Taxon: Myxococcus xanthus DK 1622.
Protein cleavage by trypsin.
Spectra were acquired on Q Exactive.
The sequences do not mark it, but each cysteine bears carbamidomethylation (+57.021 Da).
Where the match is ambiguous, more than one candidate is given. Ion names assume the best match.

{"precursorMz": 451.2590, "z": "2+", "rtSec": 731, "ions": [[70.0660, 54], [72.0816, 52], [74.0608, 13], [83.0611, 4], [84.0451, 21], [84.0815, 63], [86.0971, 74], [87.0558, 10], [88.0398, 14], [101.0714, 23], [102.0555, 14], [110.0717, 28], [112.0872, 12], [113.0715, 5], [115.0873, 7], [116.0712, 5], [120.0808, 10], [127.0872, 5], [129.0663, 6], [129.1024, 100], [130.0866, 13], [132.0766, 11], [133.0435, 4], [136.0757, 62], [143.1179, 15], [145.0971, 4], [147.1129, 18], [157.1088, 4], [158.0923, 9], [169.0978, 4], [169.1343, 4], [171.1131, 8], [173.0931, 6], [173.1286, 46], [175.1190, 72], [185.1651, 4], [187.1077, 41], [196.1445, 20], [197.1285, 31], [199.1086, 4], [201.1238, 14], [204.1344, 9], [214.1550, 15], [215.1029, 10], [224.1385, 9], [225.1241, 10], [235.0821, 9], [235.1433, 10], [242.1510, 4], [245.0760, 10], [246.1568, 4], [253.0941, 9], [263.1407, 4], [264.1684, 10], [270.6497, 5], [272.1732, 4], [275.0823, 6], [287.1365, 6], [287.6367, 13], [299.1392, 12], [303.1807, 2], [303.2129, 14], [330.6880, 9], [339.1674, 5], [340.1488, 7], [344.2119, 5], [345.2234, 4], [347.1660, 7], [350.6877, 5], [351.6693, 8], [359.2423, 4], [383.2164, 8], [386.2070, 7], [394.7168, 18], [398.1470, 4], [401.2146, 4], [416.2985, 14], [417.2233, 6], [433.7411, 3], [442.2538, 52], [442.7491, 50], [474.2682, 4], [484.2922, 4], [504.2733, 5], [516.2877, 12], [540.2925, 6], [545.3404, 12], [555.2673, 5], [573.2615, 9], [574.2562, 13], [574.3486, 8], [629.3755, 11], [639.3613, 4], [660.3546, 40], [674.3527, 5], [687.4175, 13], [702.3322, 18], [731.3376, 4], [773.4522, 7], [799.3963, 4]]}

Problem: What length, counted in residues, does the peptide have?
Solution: A total of 7 residues.

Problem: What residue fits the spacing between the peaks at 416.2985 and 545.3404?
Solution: Gap of 129.0419 observed, consistent with residue mass 129.0426 for glutamate (E).

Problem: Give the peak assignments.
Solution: 175.1190 [y1+ +R] | 303.2129 [y2+ +K] | 416.2985 [y3+ +I] | 545.3404 [y4+ +E] | 330.6880 [y5++ +D] | 773.4522 [y6+ +L] | 242.1510 [b2+ +QL] | 157.1088 [y1-H2O+] | 158.0923 [y1-NH3+] | 264.1684 [y4-H2O++] | 224.1385 [b2-H2O+] | 225.1241 [b2-NH3+] | 339.1674 [b3-H2O+] | 340.1488 [b3-NH3+] | 101.0714 [a1+] | 214.1550 [a2+] | 442.2538 [parent-H2O++] | 442.7491 [parent-NH3++] | 84.0451 [immonium E-H2O] | 84.0815 [immonium K-NH3] | 86.0971 [immonium L/I] | 88.0398 [immonium D] | 102.0555 [immonium E] | 112.0872 [immonium R-NH3]

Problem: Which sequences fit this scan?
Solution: QLDEIKR
Certainty: almost certain, 99%
Close rivals: nothing close

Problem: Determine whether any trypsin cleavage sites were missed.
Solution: 1, located after K6.

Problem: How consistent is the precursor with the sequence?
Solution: The error is +0.6 ppm relative to the theoretical m/z of 451.2587.

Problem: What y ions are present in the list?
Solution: y1, y2, y3, y4, y5 and y6.